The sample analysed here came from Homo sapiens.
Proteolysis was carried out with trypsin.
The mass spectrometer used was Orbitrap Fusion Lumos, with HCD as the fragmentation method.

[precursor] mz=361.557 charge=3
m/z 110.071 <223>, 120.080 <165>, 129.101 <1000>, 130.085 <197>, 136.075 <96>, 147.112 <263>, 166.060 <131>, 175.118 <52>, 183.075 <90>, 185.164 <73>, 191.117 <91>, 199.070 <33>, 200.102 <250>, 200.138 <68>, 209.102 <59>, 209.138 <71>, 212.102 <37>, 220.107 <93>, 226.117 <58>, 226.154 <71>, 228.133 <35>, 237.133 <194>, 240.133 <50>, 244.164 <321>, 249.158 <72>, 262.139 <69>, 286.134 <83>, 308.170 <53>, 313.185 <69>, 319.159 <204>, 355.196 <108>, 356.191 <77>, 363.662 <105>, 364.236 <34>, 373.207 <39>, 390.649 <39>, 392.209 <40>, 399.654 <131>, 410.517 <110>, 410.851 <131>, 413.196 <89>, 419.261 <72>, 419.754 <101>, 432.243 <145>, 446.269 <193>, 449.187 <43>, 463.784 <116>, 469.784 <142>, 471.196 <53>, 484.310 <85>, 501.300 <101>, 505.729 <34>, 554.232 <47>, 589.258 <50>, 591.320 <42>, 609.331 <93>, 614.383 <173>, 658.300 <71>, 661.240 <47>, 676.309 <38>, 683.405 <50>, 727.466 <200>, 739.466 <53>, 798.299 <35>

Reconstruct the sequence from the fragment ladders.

Precursor at m/z 361.557 and 3+, hence neutral mass 1081.649 Da.

y ions in order from the C-terminus, measured from water plus a proton (19.018):
y1 147.112: +128.094 = K
y2 244.164: +97.052 = P
y3 373.207: +129.043 = E
y4 501.300: +128.093 = K
y5 614.383: +113.083 = L/I
y6 727.466: +113.083 = L/I
Gap between the last y ion and the whole peptide (MH+): 355.19 = an unassigned stretch

The b ladder begins at 1.007 (a proton) and is read from the N-terminus:
b2 228.133: +227.126 = perhaps A + R, or L/I + N, or Q + V (order unknown)
b3 356.191: +128.058 = Q

Partial sequence: (227.126 Da)QLLKEPK. L stands for leucine or isoleucine, which have the same mass.

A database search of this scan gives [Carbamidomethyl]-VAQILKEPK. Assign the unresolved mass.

227.126 Da is [Carbamidomethyl]-VA, whose residues add up to 227.127.
Calculated mass 1081.650 Da; observed 1081.649 Da.

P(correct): 90%
Labelled peaks: a(1) = 129.101 | y(1)-NH3 = 130.085 | y(1) = 147.112 | AQ internal = 200.102 | a(2) = 200.138 | y(2)-H2O = 226.154 | b(2) = 228.133 | y(2) = 244.164 | AQI internal = 313.185 | y(3)-H2O = 355.196 | b(3) = 356.191 | y(6) 2+ = 364.236 | y(3) = 373.207 | y(7)-H2O 2+ = 419.261 | y(7)-NH3 2+ = 419.754 | y(8) 2+ = 463.784 | ILKE internal = 484.310 | y(4) = 501.300 | y(5) = 614.383 | y(6) = 727.466